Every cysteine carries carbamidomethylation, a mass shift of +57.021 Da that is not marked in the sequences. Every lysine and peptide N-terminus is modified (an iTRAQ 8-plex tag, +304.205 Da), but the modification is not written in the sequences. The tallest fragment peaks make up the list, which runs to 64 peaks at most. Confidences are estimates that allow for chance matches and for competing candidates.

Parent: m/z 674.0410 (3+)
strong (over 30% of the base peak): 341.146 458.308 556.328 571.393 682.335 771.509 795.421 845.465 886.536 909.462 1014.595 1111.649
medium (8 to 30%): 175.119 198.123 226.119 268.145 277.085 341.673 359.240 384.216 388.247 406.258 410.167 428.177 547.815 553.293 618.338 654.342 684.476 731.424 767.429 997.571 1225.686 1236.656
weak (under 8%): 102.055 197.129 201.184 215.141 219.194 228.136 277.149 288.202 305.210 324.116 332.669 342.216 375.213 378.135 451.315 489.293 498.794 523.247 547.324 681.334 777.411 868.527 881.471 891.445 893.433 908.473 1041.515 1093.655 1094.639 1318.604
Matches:
1) TM[Oxidation]EINPQN[Deamidated]SIIVALR: 98%
Modifications: oxidation on M2 and deamidation on N8; Chemical formula: C80[13C]7H150N23[15N]O28S; Intensity explained: 85%; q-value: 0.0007; Source protein: Histidine kinase/HSP90-like ATPase domain-containing protein (PHATRDRAFT_55230, B7GES3); Position in protein: 611-625
What each peak is: E immonium = 102.055, y1 = 175.119, int. PQ-CO = 198.123, int. PQ = 226.119, int. IN = 228.136, int. M[Oxidation]E = 277.085, y2 = 288.202, tag ion = 305.210, int. PQN[Deamidated] = 341.146, y3-NH3 = 342.216, y3 = 359.240, b1 = 406.258, int. PQN[Deamidated]S = 428.177, y4 = 458.308, y9-H2O²⁺ = 498.794, y10-H2O²⁺ = 547.324, y10-NH3²⁺ = 547.815, b2 = 553.293, y10²⁺ = 556.328, y5 = 571.393, b3-CH4SO = 618.338, a3 = 654.342, b3 = 682.335, y6 = 684.476, b4-CH4SO = 731.424, a4 = 767.429, y7 = 771.509, b4-H2O = 777.411, b4 = 795.421, b5-CH4SO = 845.465, y8-H2O = 868.527, a5 = 881.471, y8 = 886.536, b5-H2O = 891.445, b5 = 909.462, y9-NH3 = 997.571, y9 = 1014.595, y10 = 1111.649, y11 = 1225.686

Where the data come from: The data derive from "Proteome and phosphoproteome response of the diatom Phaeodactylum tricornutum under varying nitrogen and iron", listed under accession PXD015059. Sample source (organism): Phaeodactylum tricornutum. Recorded for this sample: material: cells. The digestion used trypsin. Mass spectrometer used: LTQ Orbitrap Velos.